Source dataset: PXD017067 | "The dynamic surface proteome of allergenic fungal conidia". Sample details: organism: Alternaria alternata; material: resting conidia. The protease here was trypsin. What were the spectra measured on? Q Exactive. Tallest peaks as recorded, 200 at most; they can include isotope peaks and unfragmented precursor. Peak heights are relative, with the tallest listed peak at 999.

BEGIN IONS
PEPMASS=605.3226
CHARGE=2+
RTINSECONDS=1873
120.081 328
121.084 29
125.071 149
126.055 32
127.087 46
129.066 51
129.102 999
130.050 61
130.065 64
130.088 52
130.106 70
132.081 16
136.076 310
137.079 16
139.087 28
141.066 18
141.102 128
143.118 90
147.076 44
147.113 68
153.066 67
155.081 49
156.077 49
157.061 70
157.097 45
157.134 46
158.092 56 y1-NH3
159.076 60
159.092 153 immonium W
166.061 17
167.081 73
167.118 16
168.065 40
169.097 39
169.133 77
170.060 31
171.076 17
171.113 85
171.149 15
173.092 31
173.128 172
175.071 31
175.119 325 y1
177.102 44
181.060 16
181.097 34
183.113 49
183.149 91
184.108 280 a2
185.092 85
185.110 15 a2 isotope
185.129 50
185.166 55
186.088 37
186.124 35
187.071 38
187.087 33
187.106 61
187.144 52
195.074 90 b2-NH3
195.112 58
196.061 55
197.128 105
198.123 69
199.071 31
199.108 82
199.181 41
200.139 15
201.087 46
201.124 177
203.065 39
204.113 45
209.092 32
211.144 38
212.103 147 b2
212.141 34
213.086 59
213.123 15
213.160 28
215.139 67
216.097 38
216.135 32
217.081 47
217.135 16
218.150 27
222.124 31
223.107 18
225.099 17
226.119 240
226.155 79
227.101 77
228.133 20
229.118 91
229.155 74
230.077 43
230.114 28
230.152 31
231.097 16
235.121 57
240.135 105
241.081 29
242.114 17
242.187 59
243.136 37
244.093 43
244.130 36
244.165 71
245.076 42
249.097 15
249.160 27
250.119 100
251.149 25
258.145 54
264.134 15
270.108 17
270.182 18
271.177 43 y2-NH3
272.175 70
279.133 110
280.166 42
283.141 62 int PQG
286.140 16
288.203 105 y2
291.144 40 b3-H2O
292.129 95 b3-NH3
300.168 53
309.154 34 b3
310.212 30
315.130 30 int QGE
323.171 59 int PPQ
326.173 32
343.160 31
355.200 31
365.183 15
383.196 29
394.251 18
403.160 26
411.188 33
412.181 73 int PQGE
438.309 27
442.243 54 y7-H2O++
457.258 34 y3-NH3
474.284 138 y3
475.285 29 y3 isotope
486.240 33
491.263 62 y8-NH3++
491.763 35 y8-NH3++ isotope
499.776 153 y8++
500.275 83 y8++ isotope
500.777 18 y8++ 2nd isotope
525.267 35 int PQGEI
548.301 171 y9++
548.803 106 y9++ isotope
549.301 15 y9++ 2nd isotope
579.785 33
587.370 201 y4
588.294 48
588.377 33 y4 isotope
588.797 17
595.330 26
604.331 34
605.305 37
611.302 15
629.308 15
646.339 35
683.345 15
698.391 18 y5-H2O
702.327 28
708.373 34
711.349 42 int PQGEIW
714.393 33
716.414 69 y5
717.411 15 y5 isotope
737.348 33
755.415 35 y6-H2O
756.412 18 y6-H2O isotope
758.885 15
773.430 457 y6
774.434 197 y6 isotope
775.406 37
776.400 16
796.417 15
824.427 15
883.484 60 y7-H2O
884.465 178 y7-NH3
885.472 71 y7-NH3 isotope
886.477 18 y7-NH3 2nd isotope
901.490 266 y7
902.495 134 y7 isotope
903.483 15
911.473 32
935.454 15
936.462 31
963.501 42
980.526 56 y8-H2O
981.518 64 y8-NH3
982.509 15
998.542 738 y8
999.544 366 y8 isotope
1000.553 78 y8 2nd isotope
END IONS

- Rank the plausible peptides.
  NPPQGEIWIR
Probability correct: 0.99

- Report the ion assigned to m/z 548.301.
  The ion y9++ gives the peak at m/z 548.301; it corresponds to the last 9 residues (PPQGEIWIR), charge 2+.

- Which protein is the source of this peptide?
  Acetyl-CoA synthetase-like protein (CC77DRAFT_929082, A0A177DX01, Alternaria alternata), residues 501 to 510; number of other genes with the same peptide: 2.